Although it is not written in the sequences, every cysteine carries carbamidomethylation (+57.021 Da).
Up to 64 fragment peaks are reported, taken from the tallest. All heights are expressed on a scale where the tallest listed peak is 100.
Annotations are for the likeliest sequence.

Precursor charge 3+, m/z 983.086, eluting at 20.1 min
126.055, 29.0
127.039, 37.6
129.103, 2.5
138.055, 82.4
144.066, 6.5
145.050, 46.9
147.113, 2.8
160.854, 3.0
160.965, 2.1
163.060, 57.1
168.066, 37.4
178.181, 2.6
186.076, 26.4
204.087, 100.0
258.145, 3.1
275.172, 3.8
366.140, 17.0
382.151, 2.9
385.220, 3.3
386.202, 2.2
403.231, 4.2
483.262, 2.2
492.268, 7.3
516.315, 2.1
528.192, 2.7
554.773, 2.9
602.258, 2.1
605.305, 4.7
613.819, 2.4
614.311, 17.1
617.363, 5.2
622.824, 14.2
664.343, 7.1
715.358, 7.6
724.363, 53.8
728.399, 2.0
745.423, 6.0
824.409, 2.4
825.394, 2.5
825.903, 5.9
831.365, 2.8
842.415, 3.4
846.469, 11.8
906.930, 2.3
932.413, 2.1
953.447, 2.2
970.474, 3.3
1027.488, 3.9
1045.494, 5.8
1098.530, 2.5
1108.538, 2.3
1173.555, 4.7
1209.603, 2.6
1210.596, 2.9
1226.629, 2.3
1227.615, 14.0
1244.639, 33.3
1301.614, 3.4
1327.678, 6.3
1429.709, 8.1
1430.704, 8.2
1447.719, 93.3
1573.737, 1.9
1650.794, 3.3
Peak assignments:
147.113  y1
275.172  y2
403.231  y3
516.315  y4
617.363  y5
745.423  y6
846.469  y7
492.268  y8^2
842.415  b7
970.474  b8
1098.530  b9
129.103  y1-H2O
258.145  y2-NH3
385.220  y3-H2O
386.202  y3-NH3
728.399  y6-NH3
483.262  y8-H2O^2
382.151  b3-NH3
824.409  b7-H2O
825.394  b7-NH3
953.447  b8-NH3
138.055  ox HexNAc fragment
144.066  ox HexNAc fragment
168.066  ox HexNAc-2H2O
186.076  ox HexNAc-H2O
204.087  ox HexNAc
366.140  ox HexHexNAc
528.192  ox Hex2HexNAc
622.824  Y0^2
724.363  Y1^2
825.903  Y2^2
906.930  Y3^2
1244.639  Y0
1447.719  Y1
1650.794  Y2
Candidate peptides:
1. FNHTQTIQQK carrying about 1703 Da of N-glycan of unsettled composition: 90%
Observed mass: 2946.236 Da

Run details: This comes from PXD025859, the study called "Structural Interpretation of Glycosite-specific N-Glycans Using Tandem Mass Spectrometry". Conditions of this sample: organism: Mus musculus; material: brain; treatment: untreated; extract: MAX glycopeptide enrichment. The peptides come from proteins digested with trypsin. Which instrument and fragmentation? Orbitrap Fusion Lumos and HCD.